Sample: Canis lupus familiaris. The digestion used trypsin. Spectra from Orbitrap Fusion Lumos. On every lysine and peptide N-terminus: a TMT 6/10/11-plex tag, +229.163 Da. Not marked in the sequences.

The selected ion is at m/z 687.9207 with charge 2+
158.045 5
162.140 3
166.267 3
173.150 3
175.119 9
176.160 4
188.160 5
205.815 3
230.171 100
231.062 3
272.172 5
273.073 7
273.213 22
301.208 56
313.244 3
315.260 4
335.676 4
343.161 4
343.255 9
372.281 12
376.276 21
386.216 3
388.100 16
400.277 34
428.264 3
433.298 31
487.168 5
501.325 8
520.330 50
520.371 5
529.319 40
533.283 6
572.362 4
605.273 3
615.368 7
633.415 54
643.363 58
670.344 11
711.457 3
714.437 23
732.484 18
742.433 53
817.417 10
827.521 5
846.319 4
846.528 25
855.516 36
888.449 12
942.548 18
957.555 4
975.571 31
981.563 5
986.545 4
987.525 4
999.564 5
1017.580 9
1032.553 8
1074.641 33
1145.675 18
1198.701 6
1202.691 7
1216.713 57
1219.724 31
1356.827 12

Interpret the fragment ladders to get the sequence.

The neutral mass is 1373.827 Da for the 2+ precursor at m/z 687.9207.

y ions, from the C-terminus, starting at water plus a proton (19.018):
y1 376.276: +357.258 = K(+229.16)
y2 433.298: +57.022 = G
y3 520.330: +87.032 = S
y4 633.415: +113.085 = L/I
y5 732.484: +99.069 = V
y6 846.528: +114.044 = N
y7 975.571: +129.043 = E
y8 1074.641: +99.070 = V
Between the last y ion and the whole peptide (MH+): 300.19 = A with the terminal +229.16

b fragments, read from the N-terminus, starting with one proton (1.007):
b1 301.208: +300.201 = A with the terminal +229.16
b2 400.277: +99.069 = V
b3 529.319: +129.042 = E
b4 643.363: +114.044 = N
b5 742.433: +99.070 = V
b6 855.516: +113.083 = L/I
b7 942.548: +87.032 = S
b8 999.564: +57.016 = G
Beyond the last b ion, up to the whole peptide (MH+, less water): 357.26 = K(+229.16)

Peptide match AVENVLSGK; calc. mass 1373.828 Da. These steps cannot tell L from I.

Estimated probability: 99%
Labelled peaks:
cleaved tag: 230.171
a1: 273.213
b1: 301.208
internal-VEN: 343.161
a2: 372.281
y1: 376.276
b2: 400.277
y2: 433.298
a3: 501.325
y3: 520.330
b3: 529.319
a4: 615.368
y4: 633.415
b4: 643.363
a5: 714.437
y5: 732.484
b5: 742.433
a6: 827.521
y6: 846.528
b6: 855.516
b7: 942.548
y7-18: 957.555
y7: 975.571
b8-18: 981.563
b8: 999.564
y8: 1074.641